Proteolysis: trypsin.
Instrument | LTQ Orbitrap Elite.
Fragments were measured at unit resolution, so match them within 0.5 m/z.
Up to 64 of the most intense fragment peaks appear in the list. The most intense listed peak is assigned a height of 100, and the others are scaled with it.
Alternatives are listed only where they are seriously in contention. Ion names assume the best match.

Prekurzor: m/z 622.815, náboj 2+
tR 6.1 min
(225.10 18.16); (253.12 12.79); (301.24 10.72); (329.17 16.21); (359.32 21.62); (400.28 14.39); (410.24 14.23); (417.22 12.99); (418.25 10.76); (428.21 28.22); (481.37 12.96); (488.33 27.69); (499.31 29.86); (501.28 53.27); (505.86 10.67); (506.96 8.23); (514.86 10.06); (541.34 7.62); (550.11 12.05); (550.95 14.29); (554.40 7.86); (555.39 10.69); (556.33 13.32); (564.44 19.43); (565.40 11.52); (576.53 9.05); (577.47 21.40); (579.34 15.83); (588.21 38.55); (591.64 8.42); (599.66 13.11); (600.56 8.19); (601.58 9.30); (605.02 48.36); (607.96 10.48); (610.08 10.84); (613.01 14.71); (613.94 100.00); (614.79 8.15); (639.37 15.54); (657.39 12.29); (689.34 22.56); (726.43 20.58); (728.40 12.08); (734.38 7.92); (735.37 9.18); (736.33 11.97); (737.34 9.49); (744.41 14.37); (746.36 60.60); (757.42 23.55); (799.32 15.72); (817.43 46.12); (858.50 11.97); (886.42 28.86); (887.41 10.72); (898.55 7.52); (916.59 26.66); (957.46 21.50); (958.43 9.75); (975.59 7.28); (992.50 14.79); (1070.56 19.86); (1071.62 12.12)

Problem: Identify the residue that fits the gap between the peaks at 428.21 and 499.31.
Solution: Taking the difference yields 71.10, in agreement with alanine (A), residue mass 71.04.

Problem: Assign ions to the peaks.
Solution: {"501.28": "y4", "588.21": "y5", "689.34": "y6", "746.36": "y7", "817.43": "y8", "916.59": "y9", "329.17": "b4", "428.21": "b5", "499.31": "b6", "556.33": "b7", "657.39": "b8", "744.41": "b9", "1070.56": "b12", "898.55": "y9-H2O", "410.24": "b5-H2O", "481.37": "b6-H2O", "639.37": "b8-H2O", "726.43": "b9-H2O", "301.24": "a4", "400.28": "a5", "613.94": "precursor-H2O 2+", "1071.62": "b12 13C"}

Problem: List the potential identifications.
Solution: ASAVVAGTSPDNR (almost certain, 99%)

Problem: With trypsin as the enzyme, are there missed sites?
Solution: There are none.